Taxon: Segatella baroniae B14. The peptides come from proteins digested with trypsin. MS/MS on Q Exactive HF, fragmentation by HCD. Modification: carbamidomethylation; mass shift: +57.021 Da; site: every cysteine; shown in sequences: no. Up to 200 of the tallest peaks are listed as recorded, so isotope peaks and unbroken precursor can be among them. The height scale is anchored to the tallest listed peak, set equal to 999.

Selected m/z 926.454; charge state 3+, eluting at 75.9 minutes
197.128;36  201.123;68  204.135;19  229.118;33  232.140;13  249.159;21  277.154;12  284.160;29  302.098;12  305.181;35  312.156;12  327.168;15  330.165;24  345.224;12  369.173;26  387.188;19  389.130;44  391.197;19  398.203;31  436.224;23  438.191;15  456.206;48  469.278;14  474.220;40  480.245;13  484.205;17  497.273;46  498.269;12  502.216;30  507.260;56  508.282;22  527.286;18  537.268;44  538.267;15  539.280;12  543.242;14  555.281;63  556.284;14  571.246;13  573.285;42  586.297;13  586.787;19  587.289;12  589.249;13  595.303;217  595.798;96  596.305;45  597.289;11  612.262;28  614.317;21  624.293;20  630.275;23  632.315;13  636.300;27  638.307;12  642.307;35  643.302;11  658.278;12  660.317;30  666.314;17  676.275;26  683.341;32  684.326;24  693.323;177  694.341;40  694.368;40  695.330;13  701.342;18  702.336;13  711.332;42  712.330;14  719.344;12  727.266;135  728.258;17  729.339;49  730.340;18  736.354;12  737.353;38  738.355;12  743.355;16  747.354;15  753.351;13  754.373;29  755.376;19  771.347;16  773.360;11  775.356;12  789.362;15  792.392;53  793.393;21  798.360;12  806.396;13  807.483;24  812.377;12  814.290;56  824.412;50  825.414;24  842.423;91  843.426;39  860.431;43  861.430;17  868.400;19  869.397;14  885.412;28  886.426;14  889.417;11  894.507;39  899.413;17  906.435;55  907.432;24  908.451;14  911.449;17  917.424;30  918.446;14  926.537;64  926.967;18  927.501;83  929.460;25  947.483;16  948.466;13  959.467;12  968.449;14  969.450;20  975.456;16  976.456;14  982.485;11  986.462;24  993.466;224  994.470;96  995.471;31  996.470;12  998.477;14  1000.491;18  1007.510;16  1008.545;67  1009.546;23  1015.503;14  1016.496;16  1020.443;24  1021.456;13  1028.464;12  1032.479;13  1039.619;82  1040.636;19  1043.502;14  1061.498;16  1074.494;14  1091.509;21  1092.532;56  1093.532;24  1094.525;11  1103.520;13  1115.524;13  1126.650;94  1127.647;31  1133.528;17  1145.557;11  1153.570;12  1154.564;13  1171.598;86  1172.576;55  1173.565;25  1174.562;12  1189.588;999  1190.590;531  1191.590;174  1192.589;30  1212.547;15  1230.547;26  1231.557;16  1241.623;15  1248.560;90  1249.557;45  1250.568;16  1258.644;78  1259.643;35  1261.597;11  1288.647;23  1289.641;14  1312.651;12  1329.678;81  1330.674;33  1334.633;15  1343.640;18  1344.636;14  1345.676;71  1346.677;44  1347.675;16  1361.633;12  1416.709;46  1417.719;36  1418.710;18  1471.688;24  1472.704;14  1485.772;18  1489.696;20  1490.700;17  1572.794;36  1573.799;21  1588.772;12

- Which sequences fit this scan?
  {"DLTGSVSSISADDIAGVPVSNVGEAMTGK": "firm, 99%"}

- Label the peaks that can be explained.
  internal-VP (197.13) | a2 (201.12) | y2 (204.14) | b2 (229.12) | internal-PVS (284.16) | internal-ADD (302.10) | y3 (305.18) | b3-H2O (312.16) | b3 (330.17) | b4-H2O (369.17) | b4 (387.19) | internal-SADD (389.13) | internal-PVSN (398.20) | y4 (436.22) | b5-H2O (456.21) | b5 (474.22) | internal-PVSNV (497.27) | y5 (507.26) | b6-H2O (555.28) | b6-H2O isotope (556.28) | b6 (573.29) | y12-H2O++ (586.30) | y12-NH3++ (586.79) | y12-NH3++ isotope (587.29) | y12++ (595.30) | y6 (636.30) | b7-H2O (642.31) | b7 (660.32) | y7 (693.32) | b8-H2O (729.34) | b8-H2O isotope (730.34) | b8 (747.35) | y8-NH3 (775.36) | y8 (792.39) | y8 isotope (793.39) | b9-H2O (842.42) | b9-H2O isotope (843.43) | b9 (860.43) | b9 isotope (861.43) | y9-NH3 (889.42) | y9 (906.44) | y9 isotope (907.43) | b10-H2O (929.46) | y20++ (959.47) | y10-H2O (975.46) | y10-H2O isotope (976.46) | y10 (993.47) | y10 isotope (994.47) | y10 2nd isotope (995.47) | y10 3rd isotope (996.47) | b11-H2O (1000.49) | y11 (1092.53) | y11 isotope (1093.53) | b12-H2O (1115.52) | b12 (1133.53) | y12-NH3 (1172.58) | y12 (1189.59) | y12 isotope (1190.59) | y12 2nd isotope (1191.59) | y12 3rd isotope (1192.59) | b13-H2O (1230.55) | b13-H2O isotope (1231.56) | b13 (1248.56) | b13 isotope (1249.56) | b13 2nd isotope (1250.57) | y13 (1288.65) | y13 isotope (1289.64) | b14-H2O (1343.64) | b14-H2O isotope (1344.64) | y14 (1345.68) | y14 isotope (1346.68) | y14 2nd isotope (1347.68) | b14 (1361.63) | y15 (1416.71) | y15 isotope (1417.72) | b16-H2O (1471.69) | b16-H2O isotope (1472.70) | b16 (1489.70) | b16 isotope (1490.70) | b17 (1588.77)

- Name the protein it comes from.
  Outer membrane protein (PBR_0606, D8DZK0), residues 105 to 133.

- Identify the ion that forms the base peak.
  That peak, m/z 1189.588, is y12: the last 12 residues (PVSNVGEAMTGK), charge 1+.

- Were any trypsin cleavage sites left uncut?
  Missed cleavages: none.

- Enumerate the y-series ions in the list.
  y2, y3, y4, y5, y6, y7, y8, y9, y10, y11, y12, y13, y14, y15 and y20.